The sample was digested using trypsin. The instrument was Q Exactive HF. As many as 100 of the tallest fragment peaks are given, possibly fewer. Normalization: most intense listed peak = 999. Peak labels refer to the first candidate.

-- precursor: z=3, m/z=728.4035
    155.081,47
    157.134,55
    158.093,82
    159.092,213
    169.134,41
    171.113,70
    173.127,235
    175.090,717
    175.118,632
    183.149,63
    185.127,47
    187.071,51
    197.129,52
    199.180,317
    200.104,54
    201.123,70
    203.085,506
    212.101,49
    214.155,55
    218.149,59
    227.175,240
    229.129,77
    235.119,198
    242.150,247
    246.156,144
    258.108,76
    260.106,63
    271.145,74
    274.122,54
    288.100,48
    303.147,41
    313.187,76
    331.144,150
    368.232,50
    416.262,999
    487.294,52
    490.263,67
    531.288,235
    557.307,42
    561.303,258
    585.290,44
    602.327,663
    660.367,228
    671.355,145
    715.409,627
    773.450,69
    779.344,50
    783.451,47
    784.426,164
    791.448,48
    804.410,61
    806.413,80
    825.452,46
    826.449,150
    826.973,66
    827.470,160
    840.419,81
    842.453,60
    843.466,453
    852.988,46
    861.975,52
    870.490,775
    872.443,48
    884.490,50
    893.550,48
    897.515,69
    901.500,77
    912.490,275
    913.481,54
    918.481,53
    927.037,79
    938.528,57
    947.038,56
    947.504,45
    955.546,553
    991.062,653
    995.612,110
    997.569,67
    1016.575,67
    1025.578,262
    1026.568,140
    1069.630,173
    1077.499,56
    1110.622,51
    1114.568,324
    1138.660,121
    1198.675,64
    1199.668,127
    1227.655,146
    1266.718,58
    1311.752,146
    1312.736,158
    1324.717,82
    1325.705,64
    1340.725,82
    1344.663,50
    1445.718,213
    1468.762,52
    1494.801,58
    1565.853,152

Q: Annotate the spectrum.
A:
157.134	int IA-CO
158.093	y1-NH3
171.113	int GI
173.127	int IS-CO
175.090	a2
175.118	y1
185.127	int IA
187.071	int AD
199.180	int LL-CO
201.123	int IS
203.085	b2
214.155	int LQ-CO
227.175	int LL
229.129	y2-NH3
242.150	int LQ
246.156	y2
258.108	int ADA
260.106	int MAG
274.122	b3
303.147	a4
313.187	int QIA
331.144	b4
416.262	y4
531.288	y5
585.290	y6-NH3
602.327	y6
715.409	y7
791.448	b15²⁺
825.452	y8-H2O
826.449	y8-NH3
826.973	b16²⁺
843.466	y8
861.975	y16-NH3²⁺
870.490	y16²⁺
872.443	b9
884.490	b17²⁺
927.037	y17²⁺
938.528	y9-H2O
947.038	y18-NH3²⁺
955.546	y18²⁺
991.062	y19²⁺
1069.630	y10
1114.568	b11
1198.675	y11
1227.655	b12
1311.752	y12
1312.736	a13
1340.725	b13

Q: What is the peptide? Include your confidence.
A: AMAGISANRLELLQIADAVAR (99%)

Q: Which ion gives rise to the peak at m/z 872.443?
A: What appears at m/z 872.443 is b9, namely the first 9 residues (AMAGISANR), charge 1+.

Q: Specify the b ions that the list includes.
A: b2, b3, b4, b9, b11, b12, b13, b15, b16 and b17.

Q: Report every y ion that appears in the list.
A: y1, y2, y4, y5, y6, y7, y8, y10, y11, y12, y16, y17, y18 and y19.

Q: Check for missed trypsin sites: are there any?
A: 1, after R9.